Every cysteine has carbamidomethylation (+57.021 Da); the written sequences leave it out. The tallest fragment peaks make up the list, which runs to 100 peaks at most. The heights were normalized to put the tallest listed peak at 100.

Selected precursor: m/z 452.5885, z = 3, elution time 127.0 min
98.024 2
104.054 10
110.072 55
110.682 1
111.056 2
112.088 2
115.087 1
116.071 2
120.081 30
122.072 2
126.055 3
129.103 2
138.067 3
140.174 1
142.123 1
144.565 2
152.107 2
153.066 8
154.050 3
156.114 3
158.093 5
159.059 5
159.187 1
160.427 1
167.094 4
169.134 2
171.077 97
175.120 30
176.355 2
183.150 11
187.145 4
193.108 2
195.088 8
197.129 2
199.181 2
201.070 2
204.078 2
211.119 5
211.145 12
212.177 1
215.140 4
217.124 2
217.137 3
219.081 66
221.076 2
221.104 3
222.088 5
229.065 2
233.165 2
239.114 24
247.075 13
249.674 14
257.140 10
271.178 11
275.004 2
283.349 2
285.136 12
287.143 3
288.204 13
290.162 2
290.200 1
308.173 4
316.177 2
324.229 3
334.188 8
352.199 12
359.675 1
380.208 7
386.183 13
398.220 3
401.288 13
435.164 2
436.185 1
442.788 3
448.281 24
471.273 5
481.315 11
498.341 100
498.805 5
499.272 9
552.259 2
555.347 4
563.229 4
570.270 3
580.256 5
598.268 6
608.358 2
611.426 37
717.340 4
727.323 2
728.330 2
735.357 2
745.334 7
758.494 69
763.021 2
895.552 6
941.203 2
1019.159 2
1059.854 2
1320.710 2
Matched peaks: 104.054: imm M | 110.072: imm H | 112.088: imm R-NH3 | 120.081: imm F | 158.093: y1-NH3 | 175.120: y1 | 183.150: int. LP-CO | 187.145: int. LT-CO | 197.129: int. LT-H2O | 211.119: int. TH-CO | 211.145: int. LP | 215.140: int. LT | 219.081: a2 | 221.104: int. TH-H2O | 229.065: b2-H2O | 239.114: int. TH | 247.075: b2 | 249.674: y4 2+ | 257.140: int. HF-CO | 271.178: y2-NH3 | 285.136: int. HF | 288.204: y2 | 324.229: int. LPI | 334.188: int. LTH-H2O | 352.199: int. LTH | 386.183: int. THF | 398.220: int. HFL | 401.288: y3 | 448.281: y7 2+ | 481.315: y4-NH3 | 498.341: y4 | 498.805: y8 2+ | 555.347: y9 2+ | 570.270: a5 | 580.256: b5-H2O | 598.268: b5 | 611.426: y5 | 717.340: a6 | 727.323: b6-H2O | 745.334: b6 | 758.494: y6 | 895.552: y7
What it could be:
  DMLTHFLPIIR (confidence 99%)
Modifications: none; Chemical formula: C63H102N16O15S; Calculated mass: 1354.7431 Da; Precursor mass error: +0.4 ppm; Explained intensity: 73%; Bond coverage: 9 of 10; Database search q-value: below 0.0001; Protein's organism: Dicentrarchus labrax; Order taken from the database: D1-M2

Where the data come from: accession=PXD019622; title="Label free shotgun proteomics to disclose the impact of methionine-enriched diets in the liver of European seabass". Sampled organism(s): Dicentrarchus labrax. Sample conditions: material: liver; time: 85 days of feeding. The proteins underwent trypsin digestion. Data were collected on Q Exactive.